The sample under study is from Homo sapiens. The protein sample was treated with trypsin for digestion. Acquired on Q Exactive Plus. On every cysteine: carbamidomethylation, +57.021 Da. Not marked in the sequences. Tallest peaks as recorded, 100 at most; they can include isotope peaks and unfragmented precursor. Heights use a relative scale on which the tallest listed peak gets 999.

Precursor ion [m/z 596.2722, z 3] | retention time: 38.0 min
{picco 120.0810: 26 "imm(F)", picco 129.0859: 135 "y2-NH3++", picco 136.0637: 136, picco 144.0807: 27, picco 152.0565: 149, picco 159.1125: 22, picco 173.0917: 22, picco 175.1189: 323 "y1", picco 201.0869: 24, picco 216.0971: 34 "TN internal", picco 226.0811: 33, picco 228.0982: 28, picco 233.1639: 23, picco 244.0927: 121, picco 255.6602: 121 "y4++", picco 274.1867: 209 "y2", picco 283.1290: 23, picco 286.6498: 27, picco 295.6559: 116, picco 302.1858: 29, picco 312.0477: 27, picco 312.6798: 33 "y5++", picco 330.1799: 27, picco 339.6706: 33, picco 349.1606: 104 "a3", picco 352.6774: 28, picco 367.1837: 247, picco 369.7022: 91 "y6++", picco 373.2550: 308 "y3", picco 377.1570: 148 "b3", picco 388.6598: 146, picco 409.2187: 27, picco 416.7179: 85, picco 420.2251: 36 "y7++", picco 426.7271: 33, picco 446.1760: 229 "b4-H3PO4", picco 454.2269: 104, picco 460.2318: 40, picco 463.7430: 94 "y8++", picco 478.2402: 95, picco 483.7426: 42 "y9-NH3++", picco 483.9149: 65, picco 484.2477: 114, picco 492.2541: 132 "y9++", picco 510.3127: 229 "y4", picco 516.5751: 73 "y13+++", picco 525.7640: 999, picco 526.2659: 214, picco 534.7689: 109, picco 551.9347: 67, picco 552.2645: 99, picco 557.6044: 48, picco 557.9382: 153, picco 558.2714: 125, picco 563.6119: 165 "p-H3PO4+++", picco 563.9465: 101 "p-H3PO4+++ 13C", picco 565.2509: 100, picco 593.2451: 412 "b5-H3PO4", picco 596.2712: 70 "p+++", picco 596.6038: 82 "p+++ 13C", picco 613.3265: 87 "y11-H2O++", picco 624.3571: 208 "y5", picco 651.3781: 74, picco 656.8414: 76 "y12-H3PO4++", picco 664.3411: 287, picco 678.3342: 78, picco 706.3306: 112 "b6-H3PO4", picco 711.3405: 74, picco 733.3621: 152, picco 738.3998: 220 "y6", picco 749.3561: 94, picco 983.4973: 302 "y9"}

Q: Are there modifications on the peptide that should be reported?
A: Yes, list cyclisation to pyroglutamate on the N-terminus and phosphorylation on S4.

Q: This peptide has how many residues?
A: Its length is 15 residues.

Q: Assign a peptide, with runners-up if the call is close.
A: (pyro)-QQHS(ph)FIGSTNNHVVR
Match confidence: 99%